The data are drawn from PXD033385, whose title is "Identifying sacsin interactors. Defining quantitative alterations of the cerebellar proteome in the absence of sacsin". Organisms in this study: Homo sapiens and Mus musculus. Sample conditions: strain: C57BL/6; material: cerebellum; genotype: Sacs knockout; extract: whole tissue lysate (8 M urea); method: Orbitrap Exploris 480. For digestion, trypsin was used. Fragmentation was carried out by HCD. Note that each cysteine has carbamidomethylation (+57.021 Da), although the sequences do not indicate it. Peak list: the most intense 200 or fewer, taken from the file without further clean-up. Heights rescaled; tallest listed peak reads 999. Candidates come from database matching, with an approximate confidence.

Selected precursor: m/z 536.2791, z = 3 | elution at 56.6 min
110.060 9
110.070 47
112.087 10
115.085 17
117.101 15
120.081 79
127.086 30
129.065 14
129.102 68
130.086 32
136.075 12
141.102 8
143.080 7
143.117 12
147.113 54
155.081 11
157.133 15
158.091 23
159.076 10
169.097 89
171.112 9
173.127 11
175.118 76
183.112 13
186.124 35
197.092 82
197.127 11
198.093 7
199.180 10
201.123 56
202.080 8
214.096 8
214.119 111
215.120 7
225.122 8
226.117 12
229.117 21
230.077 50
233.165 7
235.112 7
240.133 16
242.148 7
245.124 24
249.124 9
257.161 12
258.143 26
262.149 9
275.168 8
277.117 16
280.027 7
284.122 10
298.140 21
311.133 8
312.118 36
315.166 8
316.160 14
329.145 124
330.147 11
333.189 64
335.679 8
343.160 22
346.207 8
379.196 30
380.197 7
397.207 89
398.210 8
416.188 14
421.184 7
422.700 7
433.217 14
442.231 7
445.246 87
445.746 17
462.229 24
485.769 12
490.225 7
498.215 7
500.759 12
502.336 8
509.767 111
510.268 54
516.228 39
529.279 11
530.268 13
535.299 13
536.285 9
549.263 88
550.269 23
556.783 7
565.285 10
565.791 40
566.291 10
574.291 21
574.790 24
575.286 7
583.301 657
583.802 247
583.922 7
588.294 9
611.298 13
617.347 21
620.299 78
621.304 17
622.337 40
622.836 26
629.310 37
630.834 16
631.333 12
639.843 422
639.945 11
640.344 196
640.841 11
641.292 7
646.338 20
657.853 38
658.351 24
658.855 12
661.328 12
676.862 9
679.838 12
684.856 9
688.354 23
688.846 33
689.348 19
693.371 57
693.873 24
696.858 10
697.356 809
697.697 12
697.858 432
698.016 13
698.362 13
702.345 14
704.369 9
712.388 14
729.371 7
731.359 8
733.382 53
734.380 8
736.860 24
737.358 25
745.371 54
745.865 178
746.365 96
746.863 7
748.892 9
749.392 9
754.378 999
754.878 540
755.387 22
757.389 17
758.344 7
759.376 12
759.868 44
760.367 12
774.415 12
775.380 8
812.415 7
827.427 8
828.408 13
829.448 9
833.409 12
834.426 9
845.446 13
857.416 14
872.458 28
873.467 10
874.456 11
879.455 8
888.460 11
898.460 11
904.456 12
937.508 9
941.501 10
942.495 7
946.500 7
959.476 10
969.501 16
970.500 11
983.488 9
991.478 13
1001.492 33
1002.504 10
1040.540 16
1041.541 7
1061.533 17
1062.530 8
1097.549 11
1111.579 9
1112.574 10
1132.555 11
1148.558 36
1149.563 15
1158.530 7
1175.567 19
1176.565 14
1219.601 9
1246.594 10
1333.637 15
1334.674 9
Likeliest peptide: VNDIFERIASEASR
Reliability: confident, 99%
Other candidates: none
Chemical formula: C68H111N21O24; Calculated mass: 1605.8111 Da; Mass error: +2.7 ppm; Observed mass: 1605.815 Da
Peaks accounted for: {"175.118": "y1", "262.149": "y2", "333.189": "y3", "462.229": "y4", "549.263": "y5", "620.299": "y6", "733.382": "y7", "445.246": "y8^2", "509.767": "y9^2", "583.301": "y10^2", "639.843": "y11^2", "697.356": "y12^2", "754.378": "y13^2", "214.119": "b2", "329.145": "b3", "442.231": "b4", "158.091": "y1-NH3", "245.124": "y2-NH3", "316.160": "y3-NH3", "872.458": "y8-NH3", "1001.492": "y9-NH3", "500.759": "y9-H2O^2", "1148.558": "y10-NH3", "574.291": "y10-H2O^2", "574.790": "y10-NH3^2", "630.834": "y11-H2O^2", "688.354": "y12-H2O^2", "688.846": "y12-NH3^2", "745.371": "y13-H2O^2", "745.865": "y13-NH3^2", "197.092": "b2-NH3", "311.133": "b3-H2O", "312.118": "b3-NH3", "857.416": "b7-NH3", "629.310": "b11-NH3^2", "186.124": "a2", "530.268": "parent-H2O^3", "159.076": "int(AS)", "201.123": "int(DI-CO)", "202.080": "int(ND-CO)", "229.117": "int(DI)", "230.077": "int(ND)", "249.124": "int(FE-CO)", "277.117": "int(FE)", "343.160": "int(NDI)", "433.217": "int(FER)", "490.225": "int(NDIF)", "112.087": "Imm-R-NH3", "120.081": "Imm-F", "198.093": "b2-NH3 M+1", "215.120": "b2 M+1", "330.147": "b3 M+1", "445.746": "y8^2 M+1", "510.268": "y9^2 M+1", "550.269": "y5 M+1", "583.802": "y10^2 M+1", "621.304": "y6 M+1", "631.333": "y11-H2O^2 M+1", "640.344": "y11^2 M+1", "640.841": "y11^2 M+2", "689.348": "y12-NH3^2 M+1", "697.858": "y12^2 M+1", "698.362": "y12^2 M+2", "734.380": "y7 M+1", "746.365": "y13-NH3^2 M+1", "746.863": "y13-NH3^2 M+2", "754.878": "y13^2 M+1", "873.467": "y8-NH3 M+1", "1149.563": "y10-NH3 M+1"}